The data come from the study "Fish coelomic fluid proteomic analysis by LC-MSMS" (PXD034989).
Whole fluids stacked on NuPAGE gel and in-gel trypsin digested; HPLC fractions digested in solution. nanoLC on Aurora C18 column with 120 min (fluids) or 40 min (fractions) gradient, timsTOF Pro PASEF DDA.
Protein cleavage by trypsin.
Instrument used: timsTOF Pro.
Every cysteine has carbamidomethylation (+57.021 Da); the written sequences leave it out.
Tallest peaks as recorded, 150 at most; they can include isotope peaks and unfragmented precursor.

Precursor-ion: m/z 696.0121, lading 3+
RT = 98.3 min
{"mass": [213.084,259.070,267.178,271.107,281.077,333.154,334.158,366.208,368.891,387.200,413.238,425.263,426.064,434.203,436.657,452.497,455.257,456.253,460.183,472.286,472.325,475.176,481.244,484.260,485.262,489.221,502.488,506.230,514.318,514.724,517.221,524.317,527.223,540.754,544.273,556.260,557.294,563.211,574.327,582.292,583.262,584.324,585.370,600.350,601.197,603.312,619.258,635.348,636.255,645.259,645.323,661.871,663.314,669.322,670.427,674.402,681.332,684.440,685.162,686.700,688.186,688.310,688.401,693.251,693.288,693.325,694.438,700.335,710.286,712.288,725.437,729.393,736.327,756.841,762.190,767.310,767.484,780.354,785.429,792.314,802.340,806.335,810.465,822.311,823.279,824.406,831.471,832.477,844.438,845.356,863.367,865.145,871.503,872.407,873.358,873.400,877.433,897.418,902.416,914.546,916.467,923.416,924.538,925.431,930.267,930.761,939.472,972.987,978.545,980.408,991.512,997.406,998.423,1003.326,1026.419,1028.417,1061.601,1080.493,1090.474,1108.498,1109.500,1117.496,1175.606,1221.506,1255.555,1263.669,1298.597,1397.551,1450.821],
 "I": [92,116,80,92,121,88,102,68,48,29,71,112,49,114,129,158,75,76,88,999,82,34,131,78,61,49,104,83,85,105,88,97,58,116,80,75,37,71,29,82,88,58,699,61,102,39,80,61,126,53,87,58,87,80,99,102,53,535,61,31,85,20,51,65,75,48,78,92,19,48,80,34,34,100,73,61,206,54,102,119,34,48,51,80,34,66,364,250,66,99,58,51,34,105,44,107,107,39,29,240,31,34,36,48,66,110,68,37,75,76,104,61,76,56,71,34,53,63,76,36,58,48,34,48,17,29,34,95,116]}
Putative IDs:
#1 NAFTEM[Oxidation]LGDLFM[Oxidation]VIPSIR (90%)
Mods: oxidation on M6 and oxidation on M12 | Calculated monoisotopic mass: 2085.0275 Da | Precursor error: -6.2 ppm | Matched intensity: 33% | Protein: Carboxylic ester hydrolase (LOC109063686, A0A9Q9Z3D4) | Residues: 398-415 | Residues the ladder does not order: N1-F3, E5-M6, G8-L10, P15-R18
Fragment ions:
| m/z | ion |
|---|---|
| 472.286 | y4 |
| 585.370 | y5 +I |
| 684.440 | y6 +V |
| 831.471 | y7 +M[Oxidation] |
| 978.545 | y8 +F |
| 1263.669 | y11 +GDL |
| 877.433 | y15^2 |
| 333.154 | b3 +NAF |
| 434.203 | b4 +T |
| 710.286 | b6 +EM[Oxidation] |
| 1108.498 | b10 |
| 1255.555 | b11 +F |
| 455.257 | y4-17 |
| 914.546 | y8-64 |
| 693.251 | b6-17 |
| 806.335 | b7-17 |
| 863.367 | b8-17 |
| 1090.474 | b10-18 |
| 1080.493 | a10 |
| 832.477 | y7+i |